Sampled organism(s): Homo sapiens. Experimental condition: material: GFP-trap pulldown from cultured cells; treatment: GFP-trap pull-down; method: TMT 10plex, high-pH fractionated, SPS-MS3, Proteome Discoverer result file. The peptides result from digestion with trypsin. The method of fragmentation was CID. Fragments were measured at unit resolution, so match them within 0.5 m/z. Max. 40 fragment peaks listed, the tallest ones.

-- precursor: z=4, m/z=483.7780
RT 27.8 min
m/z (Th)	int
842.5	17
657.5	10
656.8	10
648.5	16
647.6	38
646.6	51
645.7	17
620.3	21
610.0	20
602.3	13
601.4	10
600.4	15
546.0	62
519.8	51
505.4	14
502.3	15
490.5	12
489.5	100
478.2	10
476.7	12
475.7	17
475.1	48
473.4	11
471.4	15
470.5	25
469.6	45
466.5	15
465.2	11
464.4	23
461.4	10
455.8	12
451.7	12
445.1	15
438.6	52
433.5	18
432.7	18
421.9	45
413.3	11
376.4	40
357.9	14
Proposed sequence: RGSIGENQIK(+229.16)DEK(+229.16)
Est. probability: 0.99
Monoisotopic mass: 1931.0842 Da
Mass error: -0.7 ppm
Share of listed intensity explained: 49%
Backbone bonds with an ion: 7 of 12
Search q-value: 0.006
Taxon: Homo sapiens
Observed mass: 1931.083 Da
Stretches of unproven order: R1-E6
Peak annotations: 376.4 (y1 +K(+229.16)), 505.4 (y2 +E), 620.3 (y3 +D), 489.5 (y4++ +K(+229.16)), 546.0 (y5++ +I), 610.0 (y6++ +Q), 600.4 (b6), 357.9 (b7++ +N), 842.5 (b8 +Q), 421.9 (b8++), 478.2 (b9++ +I), 656.8 (b10++ +K(+229.16)), 438.6 (b10+++), 519.8 (b12+++ +DE)